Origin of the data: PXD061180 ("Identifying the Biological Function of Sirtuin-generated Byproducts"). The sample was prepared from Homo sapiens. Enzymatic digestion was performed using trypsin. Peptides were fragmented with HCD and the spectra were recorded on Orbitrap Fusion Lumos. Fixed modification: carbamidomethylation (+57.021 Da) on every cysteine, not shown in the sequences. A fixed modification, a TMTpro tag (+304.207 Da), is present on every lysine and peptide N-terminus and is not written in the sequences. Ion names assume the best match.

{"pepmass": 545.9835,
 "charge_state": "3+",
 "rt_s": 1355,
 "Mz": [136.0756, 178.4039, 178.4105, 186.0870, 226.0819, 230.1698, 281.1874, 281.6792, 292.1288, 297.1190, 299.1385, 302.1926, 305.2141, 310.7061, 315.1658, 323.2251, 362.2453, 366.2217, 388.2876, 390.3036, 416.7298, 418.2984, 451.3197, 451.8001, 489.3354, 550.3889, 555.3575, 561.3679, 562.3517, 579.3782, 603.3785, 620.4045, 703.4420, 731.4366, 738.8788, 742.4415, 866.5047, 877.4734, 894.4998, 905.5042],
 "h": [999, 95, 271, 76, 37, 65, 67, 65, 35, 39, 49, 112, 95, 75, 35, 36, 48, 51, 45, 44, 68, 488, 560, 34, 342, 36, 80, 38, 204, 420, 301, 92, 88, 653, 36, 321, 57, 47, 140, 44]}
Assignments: 451.3197 (y1), 579.3782 (y2), 742.4415 (y3), 905.5042 (y4), 418.2984 (b1), 489.3354 (b2), 603.3785 (b3), 731.4366 (b4), 894.4998 (b5), 561.3679 (y2-H2O), 562.3517 (y2-NH3), 281.6792 (y2-NH3++), 877.4734 (b5-NH3), 390.3036 (a1), 703.4420 (a4), 866.5047 (a5), 186.0870 (int(AN)), 292.1288 (int(QY)), 136.0756 (imm(Y)), 305.2141 (intact tag)
Possible identities:
  LANQYYQK - 99%
Formula: C63[13C]14H120N14[15N]4O20; Calculated mass: 1634.9277 Da; Mass error: +0.6 ppm; Intensity explained: 79%; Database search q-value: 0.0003; Organism: Homo sapiens; Measured neutral mass: 1634.929 Da; Order not shown by the fragments: none